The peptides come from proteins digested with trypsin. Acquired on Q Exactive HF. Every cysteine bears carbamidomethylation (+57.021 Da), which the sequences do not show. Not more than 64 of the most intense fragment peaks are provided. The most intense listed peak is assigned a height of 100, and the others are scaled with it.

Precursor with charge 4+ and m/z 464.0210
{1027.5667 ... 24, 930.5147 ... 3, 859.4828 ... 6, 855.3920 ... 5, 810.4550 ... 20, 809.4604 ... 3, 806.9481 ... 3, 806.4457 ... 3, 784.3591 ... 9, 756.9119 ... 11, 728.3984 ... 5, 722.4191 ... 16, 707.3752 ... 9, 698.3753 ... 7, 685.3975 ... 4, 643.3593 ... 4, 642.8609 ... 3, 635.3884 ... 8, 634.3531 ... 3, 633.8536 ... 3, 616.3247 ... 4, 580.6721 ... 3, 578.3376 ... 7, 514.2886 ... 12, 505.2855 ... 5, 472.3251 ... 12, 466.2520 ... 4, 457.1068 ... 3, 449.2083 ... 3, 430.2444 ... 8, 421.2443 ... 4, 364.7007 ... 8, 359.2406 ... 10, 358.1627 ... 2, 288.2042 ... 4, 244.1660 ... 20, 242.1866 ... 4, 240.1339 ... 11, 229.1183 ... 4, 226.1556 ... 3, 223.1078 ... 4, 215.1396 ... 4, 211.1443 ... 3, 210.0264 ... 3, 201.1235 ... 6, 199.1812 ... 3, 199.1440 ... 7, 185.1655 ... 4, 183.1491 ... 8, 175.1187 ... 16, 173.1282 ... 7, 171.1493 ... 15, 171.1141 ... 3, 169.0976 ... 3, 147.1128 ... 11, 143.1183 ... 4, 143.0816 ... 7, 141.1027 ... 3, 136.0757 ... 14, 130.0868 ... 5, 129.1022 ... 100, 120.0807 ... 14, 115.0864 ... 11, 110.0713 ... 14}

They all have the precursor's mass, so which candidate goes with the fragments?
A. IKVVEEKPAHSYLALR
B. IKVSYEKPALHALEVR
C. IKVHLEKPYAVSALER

IKVVEEKPAHSYLALR (A).

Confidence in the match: 0.99
Assigned peaks: 110.0713 immonium H, 136.0757 immonium Y, 175.1187 y1, 242.1866 b2, 288.2042 y2, 358.1627 VEE internal, 359.2406 y3, 421.2443 y7-18(2+), 430.2444 y7(2+), 472.3251 y4, 505.2855 y9-18(2+), 514.2886 y9(2+), 578.3376 y10(2+), 580.6721 y15(3+), 633.8536 y11-18(2+), 634.3531 y11-17(2+), 635.3884 y5, 642.8609 y11(2+), 643.3593 y11(2+)+i, 698.3753 y12-18(2+), 707.3752 y12(2+), 722.4191 y6, 756.9119 y13(2+), 806.4457 y14(2+), 806.9481 y14(2+)+i, 859.4828 y7, 930.5147 y8, 1027.5667 y9